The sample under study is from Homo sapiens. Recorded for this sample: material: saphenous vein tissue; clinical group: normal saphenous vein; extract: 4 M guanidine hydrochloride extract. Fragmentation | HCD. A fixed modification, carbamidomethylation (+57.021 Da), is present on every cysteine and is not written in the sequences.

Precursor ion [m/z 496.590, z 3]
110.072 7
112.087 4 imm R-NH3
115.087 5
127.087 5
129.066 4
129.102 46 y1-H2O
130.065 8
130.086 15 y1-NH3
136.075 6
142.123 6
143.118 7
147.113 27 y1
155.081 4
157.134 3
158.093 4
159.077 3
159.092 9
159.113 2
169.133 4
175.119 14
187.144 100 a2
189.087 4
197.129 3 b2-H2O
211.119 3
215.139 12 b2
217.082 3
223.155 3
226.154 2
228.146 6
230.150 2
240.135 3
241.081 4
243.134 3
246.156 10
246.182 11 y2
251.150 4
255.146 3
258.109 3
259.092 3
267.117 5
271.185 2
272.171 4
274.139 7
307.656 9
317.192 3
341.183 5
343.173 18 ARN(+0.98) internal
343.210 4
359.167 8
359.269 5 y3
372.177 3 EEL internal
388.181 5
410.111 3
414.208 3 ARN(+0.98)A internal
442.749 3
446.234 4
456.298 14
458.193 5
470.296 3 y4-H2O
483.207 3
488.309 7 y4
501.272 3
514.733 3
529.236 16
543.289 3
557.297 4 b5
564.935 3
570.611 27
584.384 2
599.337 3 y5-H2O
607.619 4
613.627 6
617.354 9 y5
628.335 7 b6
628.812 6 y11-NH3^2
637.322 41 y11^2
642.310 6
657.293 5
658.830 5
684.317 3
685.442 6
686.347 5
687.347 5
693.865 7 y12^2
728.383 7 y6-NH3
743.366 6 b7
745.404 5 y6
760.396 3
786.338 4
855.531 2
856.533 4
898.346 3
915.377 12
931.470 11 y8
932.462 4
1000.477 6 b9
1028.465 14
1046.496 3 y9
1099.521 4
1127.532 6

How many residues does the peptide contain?
Residues: 13.

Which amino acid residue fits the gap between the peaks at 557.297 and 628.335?
Measured gap 71.038 versus residue mass 71.037: a match to alanine (A).

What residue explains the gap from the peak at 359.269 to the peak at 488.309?
A gap of 129.040 fits glutamate (E), residue mass 129.043.

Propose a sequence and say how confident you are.
TIARN(+0.98)ADQEELVK, fairly high